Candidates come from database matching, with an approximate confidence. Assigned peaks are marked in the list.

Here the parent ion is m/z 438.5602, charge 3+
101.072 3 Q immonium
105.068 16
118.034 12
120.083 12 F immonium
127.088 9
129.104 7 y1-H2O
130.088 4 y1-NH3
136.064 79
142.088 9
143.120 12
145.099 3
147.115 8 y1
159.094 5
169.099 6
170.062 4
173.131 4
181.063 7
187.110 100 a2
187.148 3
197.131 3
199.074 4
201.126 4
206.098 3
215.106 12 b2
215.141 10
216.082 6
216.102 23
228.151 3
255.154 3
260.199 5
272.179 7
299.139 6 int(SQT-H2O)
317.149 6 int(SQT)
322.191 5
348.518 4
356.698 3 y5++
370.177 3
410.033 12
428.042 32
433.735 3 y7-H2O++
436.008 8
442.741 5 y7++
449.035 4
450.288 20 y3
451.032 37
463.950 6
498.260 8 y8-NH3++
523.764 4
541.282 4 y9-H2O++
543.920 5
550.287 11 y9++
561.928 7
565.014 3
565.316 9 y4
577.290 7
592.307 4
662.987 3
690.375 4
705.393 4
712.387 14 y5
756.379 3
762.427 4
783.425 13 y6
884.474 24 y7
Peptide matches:
* DVSQTAFDFRK - 99%
Chemical formula: C58H88N16O19; Theoretical neutral mass: 1312.6412 Da; Explained intensity: 40%; Cleavages seen: 7 of 10; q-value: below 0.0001; Protein match: Maltose epimerase (KIJ07_03305, A0ABS7V249); Location: 214-224; Measured neutral mass: 1312.659 Da

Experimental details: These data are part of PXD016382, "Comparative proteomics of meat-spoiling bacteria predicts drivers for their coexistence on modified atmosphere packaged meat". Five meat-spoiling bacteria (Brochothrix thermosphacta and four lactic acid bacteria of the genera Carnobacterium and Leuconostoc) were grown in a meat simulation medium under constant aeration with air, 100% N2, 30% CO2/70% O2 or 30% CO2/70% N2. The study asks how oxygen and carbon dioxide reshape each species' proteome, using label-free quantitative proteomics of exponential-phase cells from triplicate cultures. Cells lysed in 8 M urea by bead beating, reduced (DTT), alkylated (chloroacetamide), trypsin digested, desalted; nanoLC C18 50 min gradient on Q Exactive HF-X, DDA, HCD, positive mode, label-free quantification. Conditions of this sample: material: bacterial cells; medium: meat simulation medium; time: exponential growth phase. The enzyme used for digestion was trypsin. Mass spectrometer: Q Exactive HF-X. Fragmentation method: HCD.